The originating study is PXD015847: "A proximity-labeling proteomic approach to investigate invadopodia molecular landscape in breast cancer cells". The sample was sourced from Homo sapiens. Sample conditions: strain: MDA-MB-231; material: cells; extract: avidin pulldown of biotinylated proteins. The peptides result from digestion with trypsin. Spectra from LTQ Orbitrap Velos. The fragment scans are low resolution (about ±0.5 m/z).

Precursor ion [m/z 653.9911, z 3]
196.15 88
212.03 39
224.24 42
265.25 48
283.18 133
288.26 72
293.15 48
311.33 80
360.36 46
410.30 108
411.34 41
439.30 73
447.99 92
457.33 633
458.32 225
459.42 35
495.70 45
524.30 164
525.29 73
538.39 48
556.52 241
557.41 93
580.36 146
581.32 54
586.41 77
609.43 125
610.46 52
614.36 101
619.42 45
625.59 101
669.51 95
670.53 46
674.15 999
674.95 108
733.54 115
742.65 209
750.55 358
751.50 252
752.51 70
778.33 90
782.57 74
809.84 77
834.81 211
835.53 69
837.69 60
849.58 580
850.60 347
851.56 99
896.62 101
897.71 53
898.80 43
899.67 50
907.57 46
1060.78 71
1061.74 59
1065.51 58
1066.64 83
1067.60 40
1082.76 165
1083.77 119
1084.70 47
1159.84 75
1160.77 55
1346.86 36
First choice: YELAHPPEEWKYELR (prob. 0.99)
Chemical formula: C92H130N22O26; Mass error: -0.6 ppm; Matched intensity: 30%; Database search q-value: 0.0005; Protein match: Focal adhesion kinase 1 (PTK2, Q05397); Organism: Homo sapiens; Measured neutral mass: 1958.951 Da
Annotated peaks: a2+ (265.25) | y2+ (288.26) | b2+ (293.15) | y6++ (447.99) | y4+ (580.36) | y4+ isotope (581.32) | b5+ (614.36) | y9++ (625.59) | y10++ (674.15) | y11-H2O++ (733.54) | y11++ (742.65) | y12++ (778.33) | y13++ (834.81) | b9+ (1066.64) | b9+ isotope (1067.60) | y10+ (1346.86)